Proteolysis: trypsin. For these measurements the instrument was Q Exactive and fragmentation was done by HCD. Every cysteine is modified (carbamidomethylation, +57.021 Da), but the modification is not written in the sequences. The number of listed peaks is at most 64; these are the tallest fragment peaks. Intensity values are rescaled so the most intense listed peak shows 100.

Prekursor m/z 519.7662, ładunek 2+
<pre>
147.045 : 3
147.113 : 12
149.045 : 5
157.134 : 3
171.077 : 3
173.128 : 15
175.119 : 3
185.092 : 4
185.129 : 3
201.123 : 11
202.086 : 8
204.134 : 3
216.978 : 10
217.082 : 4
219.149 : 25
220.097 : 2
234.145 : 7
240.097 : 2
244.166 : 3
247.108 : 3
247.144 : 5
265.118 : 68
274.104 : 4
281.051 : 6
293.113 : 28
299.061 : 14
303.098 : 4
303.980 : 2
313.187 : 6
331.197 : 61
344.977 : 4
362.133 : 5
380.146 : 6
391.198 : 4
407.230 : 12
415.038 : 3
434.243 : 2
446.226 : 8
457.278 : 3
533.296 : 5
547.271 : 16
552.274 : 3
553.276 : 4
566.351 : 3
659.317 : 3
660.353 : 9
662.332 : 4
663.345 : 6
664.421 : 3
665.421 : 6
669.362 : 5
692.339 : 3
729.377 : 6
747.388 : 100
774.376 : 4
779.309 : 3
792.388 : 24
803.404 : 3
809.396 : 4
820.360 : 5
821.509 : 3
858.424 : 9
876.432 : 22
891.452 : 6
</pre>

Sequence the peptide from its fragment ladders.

The precursor is at m/z 519.7662, its charge is 2+, and its neutral mass is 1037.518 Da.

In the y series, reading runs from the C-terminus and begins at water plus a proton (19.018):
y1 147.113: +128.095 = K
y3 407.230: +260.117 = a gap that could be L/I + M(+15.99), or P + Y
y5 663.345: +256.115 = possibly Q + Q
y6 792.388: +129.043 = E
y7 891.452: +99.064 = V
Remainder from the last y ion to MH+: 147.07 = F

The steps fix FVE[256.115 Da][260.117 Da]K, where a mass stands for residues that they leave open.

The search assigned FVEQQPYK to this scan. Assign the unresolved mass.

256.115 Da is QQ, whose residues add up to 256.117.
260.117 Da is PY, whose residues add up to 260.116.
The whole peptide comes to 1037.518 Da, against 1037.518 measured.

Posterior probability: 0.99
Peak annotations: 147.113 is y1, 407.230 is y3, 663.345 is y5, 792.388 is y6, 891.452 is y7, 247.144 is b2, 774.376 is y6-H2O, 219.149 is a2
Likely interfering peptide: YESLTDPSK (2+, m/z 520.25): 234.145 is y2, 293.113 is b2, 331.197 is y3, 380.146 is b3, 446.226 is y4, 547.271 is y5, 660.353 is y6, 747.388 is y7, 876.432 is y8